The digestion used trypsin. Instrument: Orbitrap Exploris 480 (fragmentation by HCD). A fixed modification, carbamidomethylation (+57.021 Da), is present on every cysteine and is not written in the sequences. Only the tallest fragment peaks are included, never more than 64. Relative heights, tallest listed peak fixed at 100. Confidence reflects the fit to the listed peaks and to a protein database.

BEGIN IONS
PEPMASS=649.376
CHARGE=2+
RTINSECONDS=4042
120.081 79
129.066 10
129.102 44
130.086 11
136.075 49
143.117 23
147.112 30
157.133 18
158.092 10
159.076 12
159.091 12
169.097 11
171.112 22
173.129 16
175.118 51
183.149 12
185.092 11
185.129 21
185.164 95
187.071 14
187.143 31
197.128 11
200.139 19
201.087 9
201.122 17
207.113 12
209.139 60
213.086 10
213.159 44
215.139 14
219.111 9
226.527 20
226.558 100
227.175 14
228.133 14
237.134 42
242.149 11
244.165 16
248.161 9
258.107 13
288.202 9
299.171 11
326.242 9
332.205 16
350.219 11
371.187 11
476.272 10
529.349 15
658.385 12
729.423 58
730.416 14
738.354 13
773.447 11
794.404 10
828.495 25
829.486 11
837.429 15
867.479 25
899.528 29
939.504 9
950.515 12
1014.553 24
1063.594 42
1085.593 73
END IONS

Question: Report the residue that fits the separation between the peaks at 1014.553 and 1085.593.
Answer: That is a gap of 71.040, so it matches alanine (A) (residue mass 71.037).

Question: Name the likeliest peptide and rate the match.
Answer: VIADAVAEGLIAR, 99%

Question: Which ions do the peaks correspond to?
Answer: 158.092 y1-NH3; 175.118 y1; 185.164 a2; 213.159 b2; 242.149 int AVA; 258.107 int ADA; 529.349 y5; 658.385 y6; 729.423 y7; 828.495 y8; 899.528 y9; 939.504 b10; 1014.553 y10; 1085.593 y11
Likely co-fragmented peptide: HVLIVFDDLTK [z=2] - 147.112 y1; 237.134 b2; 248.161 y2; 350.219 b3; 476.272 y4; 837.429 y7; 950.515 y8; 1063.594 y9